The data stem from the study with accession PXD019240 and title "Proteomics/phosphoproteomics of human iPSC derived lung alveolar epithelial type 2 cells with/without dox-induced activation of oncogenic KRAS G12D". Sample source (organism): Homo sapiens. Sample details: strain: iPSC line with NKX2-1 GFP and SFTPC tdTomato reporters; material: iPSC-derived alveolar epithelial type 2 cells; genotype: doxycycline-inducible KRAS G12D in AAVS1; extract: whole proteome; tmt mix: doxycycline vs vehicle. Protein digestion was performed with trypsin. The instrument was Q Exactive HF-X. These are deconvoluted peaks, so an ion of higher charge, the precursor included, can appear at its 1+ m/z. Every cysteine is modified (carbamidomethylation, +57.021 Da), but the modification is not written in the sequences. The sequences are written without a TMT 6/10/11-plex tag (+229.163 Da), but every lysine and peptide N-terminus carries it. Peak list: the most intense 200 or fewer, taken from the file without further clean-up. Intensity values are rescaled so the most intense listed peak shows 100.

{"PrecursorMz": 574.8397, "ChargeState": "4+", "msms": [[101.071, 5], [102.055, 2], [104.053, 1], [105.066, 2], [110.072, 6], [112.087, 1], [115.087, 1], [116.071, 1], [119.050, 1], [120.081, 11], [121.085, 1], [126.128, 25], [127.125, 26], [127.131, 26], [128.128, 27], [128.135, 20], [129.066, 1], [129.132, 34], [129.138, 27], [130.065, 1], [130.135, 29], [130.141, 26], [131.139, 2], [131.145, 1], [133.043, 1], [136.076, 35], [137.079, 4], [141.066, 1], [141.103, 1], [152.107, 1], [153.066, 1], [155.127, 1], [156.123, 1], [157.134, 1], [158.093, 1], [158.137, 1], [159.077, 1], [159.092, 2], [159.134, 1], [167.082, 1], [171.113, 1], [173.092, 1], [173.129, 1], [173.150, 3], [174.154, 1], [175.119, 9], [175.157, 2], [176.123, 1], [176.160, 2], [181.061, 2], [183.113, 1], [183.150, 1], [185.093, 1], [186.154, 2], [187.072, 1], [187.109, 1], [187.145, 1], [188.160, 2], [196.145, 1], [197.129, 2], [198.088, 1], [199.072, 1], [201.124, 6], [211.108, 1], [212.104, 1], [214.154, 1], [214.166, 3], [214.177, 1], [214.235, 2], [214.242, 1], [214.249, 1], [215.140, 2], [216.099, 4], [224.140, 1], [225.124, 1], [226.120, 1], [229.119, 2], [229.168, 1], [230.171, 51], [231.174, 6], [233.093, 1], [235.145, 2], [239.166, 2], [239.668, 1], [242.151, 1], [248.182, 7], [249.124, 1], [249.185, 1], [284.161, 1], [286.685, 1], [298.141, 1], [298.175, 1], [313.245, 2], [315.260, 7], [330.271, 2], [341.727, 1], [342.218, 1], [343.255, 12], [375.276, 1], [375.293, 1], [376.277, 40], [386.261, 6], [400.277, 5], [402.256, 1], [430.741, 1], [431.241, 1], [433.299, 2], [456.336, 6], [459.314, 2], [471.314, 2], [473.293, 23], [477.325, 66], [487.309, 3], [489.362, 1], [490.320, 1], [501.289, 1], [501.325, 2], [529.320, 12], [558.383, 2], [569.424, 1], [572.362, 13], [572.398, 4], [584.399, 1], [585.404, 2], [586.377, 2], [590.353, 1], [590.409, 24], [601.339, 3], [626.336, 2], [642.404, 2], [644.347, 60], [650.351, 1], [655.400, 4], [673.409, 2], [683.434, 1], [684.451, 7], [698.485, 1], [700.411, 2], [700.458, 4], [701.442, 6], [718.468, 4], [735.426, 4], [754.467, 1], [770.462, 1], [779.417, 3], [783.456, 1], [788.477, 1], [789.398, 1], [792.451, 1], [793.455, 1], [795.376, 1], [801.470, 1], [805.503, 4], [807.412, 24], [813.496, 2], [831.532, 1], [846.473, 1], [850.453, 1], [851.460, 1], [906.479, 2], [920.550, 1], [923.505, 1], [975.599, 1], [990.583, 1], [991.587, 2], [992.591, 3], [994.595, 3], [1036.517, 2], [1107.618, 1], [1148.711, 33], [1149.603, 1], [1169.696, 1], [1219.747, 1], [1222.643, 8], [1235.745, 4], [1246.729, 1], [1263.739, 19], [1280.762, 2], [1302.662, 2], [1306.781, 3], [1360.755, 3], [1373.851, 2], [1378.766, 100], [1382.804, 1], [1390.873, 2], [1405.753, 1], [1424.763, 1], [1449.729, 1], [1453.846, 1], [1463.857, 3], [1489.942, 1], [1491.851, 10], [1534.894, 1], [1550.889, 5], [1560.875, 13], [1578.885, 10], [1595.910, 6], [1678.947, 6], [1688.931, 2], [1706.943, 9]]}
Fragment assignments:
- 376.28: y1
- 477.33: y2
- 239.17: y2++
- 590.41: y3
- 718.47: y4
- 805.50: y5
- 1390.87: y8
- 1489.94: y9
- 343.26: b1
- 400.28: b2
- 529.32: b3
- 644.35: b4
- 807.41: b5
- 906.48: b6
- 1263.74: b7
- 1378.77: b8
- 1491.85: b9
- 1578.89: b10
- 1706.94: b11
- 459.31: y2-H2O
- 572.40: y3-H2O
- 700.46: y4-H2O
- 701.44: y4-NH3
- 788.48: y5-NH3
- 1373.85: y8-NH3
- 626.34: b4-H2O
- 789.40: b5-H2O
- 1360.76: b8-H2O
- 1560.88: b10-H2O
- 1688.93: b11-H2O
- 315.26: a1
- 501.33: a3
- 779.42: a5
- 1235.75: a7
- 1463.86: a9
- 1550.89: a10
- 1678.95: a11
- 159.08: int GE-CO
- 173.13: int LS-CO
- 183.11: int LS-H2O
- 187.07: int GE
- 187.15: int LT-CO
- 197.13: int LT-H2O
- 198.09: int SQ-H2O
- 201.12: int LS
- 214.15: int QL-CO
- 215.14: int LT
- 216.10: int SQ
- 229.12: int DL
- 242.15: int QL
- 473.29: int KD
- 572.36: int VKD
- 586.38: int KDL
- 673.41: int KDLS
- 735.43: int DYVK
- 101.07: immonium Q
- 102.06: immonium E
- 136.08: immonium Y
- 230.17: tag ion
- 126.13: tag reporter
- 127.13: tag reporter
- 127.13: tag reporter
- 128.13: tag reporter
- 128.14: tag reporter
- 129.13: tag reporter
- 129.14: tag reporter
- 130.14: tag reporter
- 130.14: tag reporter
- 131.14: tag reporter
- 131.15: tag reporter
- 137.08: immonium Y isotope
- 231.17: tag ion isotope
- 239.67: y2++ isotope
Sequence: IGEDYVKDLSQLTK
Certainty: 99%
PTMs: only the fixed ones; Calculated mass: 2295.3294 Da; Mass error: +0.1 ppm; Intensity explained: 79%; Protein: Glycogen phosphorylase, liver form (PYGL, P06737); Position in protein: 508-521; Taxon: Homo sapiens; Neutral mass: 2295.330 Da